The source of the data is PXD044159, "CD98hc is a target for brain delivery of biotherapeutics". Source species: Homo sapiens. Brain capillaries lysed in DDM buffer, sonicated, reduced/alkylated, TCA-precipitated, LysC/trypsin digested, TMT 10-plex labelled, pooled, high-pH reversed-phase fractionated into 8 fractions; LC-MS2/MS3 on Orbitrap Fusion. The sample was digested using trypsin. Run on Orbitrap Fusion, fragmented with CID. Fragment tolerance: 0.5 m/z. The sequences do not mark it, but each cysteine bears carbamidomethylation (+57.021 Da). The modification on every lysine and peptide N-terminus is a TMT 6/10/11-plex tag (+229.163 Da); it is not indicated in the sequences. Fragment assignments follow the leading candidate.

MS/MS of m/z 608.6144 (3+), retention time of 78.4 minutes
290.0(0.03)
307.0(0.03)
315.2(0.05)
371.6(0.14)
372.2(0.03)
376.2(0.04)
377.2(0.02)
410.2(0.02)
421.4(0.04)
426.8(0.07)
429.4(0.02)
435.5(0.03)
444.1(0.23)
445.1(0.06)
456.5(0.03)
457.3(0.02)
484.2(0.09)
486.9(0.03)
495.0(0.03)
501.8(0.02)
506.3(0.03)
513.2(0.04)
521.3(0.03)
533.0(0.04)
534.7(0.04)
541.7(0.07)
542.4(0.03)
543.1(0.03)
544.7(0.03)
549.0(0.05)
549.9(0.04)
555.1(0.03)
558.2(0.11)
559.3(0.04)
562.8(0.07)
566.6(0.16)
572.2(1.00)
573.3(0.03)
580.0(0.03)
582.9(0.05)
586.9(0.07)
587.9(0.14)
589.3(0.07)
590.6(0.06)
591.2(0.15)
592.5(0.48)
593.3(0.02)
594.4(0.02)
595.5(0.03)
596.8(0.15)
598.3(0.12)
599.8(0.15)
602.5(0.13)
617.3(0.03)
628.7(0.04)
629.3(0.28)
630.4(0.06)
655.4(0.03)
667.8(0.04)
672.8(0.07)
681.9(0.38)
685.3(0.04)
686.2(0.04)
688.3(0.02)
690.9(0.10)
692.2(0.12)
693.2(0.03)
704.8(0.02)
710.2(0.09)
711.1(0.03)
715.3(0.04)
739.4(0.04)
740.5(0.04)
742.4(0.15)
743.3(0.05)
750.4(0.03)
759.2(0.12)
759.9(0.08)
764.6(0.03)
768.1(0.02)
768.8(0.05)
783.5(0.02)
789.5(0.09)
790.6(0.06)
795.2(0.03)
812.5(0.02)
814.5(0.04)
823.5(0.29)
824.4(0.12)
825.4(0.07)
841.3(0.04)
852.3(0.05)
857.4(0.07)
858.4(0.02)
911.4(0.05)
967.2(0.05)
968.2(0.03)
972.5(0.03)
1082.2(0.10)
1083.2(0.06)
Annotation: 307.0 is y2 +QC, 444.1 is y3 +H, 591.2 is y4 +F, 692.2 is y5 +T, 852.3 is y6 +C, 967.2 is y7 +D, 484.2 is y7²⁺, 1082.2 is y8 +D, 598.3 is y9²⁺ +I, 558.2 is b3 +QSI, 629.3 is b4 +A, 742.4 is b5 +I, 371.6 is b5²⁺, 857.4 is b6 +D, 972.5 is b7 +D, 566.6 is b8²⁺ +C, 690.9 is b10²⁺ +TF, 759.2 is b11²⁺ +H, 823.5 is b12²⁺ +Q, 681.9 is b10-H2O²⁺, 602.5 is p-H2O³⁺, 559.3 is b3 iso1, 630.4 is b4 iso1, 693.2 is y5 iso1, 743.3 is b5 iso1, 858.4 is b6 iso1, 968.2 is y7 iso1, 1083.2 is y8 iso1
Possible sequences:
#1 QSIAIDDCTFHQC: 0.99
Modified residues: only the fixed ones | Formula: C73[13C]4H119N20[15N]O26S2 | Theoretical neutral mass: 1822.8181 Da | Precursor mass error: +1.8 ppm | Protein: AP-2 complex subunit mu (AP2M1, Q96CW1) | Neutral mass: 1822.821 Da | Termini: one end was not made by the enzyme